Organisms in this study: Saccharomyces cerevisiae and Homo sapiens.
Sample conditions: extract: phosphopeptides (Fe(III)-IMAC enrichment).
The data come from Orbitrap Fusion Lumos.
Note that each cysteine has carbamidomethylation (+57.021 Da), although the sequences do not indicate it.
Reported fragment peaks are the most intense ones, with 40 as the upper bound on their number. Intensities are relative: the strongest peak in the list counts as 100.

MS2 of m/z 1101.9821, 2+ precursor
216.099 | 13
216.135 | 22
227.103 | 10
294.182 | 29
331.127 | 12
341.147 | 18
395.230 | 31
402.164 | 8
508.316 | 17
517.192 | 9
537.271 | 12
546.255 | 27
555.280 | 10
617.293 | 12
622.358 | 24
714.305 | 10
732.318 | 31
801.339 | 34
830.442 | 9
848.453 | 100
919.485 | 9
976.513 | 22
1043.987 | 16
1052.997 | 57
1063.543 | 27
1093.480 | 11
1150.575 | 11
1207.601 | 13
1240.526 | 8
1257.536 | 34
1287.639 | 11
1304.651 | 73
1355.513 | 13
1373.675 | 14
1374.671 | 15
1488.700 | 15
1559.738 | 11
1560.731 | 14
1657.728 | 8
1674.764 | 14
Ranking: {"SKSQDADS(ph)PGSSGAPENLTFK": "confident, 99%"}
Theoretical neutral mass: 2201.9478 Da
Precursor error: +0.8 ppm
Intensity explained: 95%
Bonds covered: 15 of 20
Peak assignments:
216.099 | 13 "internal SQ"
216.135 | 22 "b2"
227.103 | 10 "internal PE"
294.182 | 29 "y2"
331.127 | 12 "internal SQD"
341.147 | 18 "internal PEN"
395.230 | 31 "y3"
402.164 | 8 "internal SQDA"
508.316 | 17 "y4"
517.192 | 9 "?"
537.271 | 12 "?"
546.255 | 27 "b5"
555.280 | 10 "internal PENLT"
617.293 | 12 "b6"
622.358 | 24 "y5"
714.305 | 10 "b7-H2O"
732.318 | 31 "b7"
801.339 | 34 "b8-H3PO4"
830.442 | 9 "y7-H2O"
848.453 | 100 "y7"
919.485 | 9 "y8"
976.513 | 22 "y9"
1043.987 | 16 "?"
1052.997 | 57 "precursor-H3PO4^2+"
1063.543 | 27 "y10"
1093.480 | 11 "precursor-NH3^2+"
1150.575 | 11 "y11"
1207.601 | 13 "y12"
1240.526 | 8 "?"
1257.536 | 34 "b14-H3PO4"
1287.639 | 11 "y13-NH3"
1304.651 | 73 "y13"
1355.513 | 13 "b14"
1373.675 | 14 "y14-H3PO4"
1374.671 | 15 "y14-H3PO4 iso1"
1488.700 | 15 "y15-H3PO4"
1559.738 | 11 "y16-H3PO4"
1560.731 | 14 "y16-H3PO4 iso1"
1657.728 | 8 "y16"
1674.764 | 14 "y17-H3PO4"